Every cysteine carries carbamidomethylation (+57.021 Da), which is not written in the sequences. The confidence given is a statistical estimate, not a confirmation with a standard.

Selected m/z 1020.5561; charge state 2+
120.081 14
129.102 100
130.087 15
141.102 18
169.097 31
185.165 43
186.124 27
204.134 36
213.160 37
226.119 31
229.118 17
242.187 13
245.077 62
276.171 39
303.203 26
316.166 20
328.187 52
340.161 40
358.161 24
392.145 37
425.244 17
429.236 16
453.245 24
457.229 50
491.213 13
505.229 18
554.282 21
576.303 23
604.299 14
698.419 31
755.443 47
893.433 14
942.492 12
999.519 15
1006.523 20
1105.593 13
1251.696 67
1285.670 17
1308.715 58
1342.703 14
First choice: unknown
Measured neutral mass: 2039.098 Da

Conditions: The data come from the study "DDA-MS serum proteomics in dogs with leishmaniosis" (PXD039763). The sample was prepared from Canis lupus familiaris. Sample details: material: serum; extract: SCX elution 100 mM NH4HCO3. The peptides result from digestion with trypsin. Acquisition instrument: Q Exactive.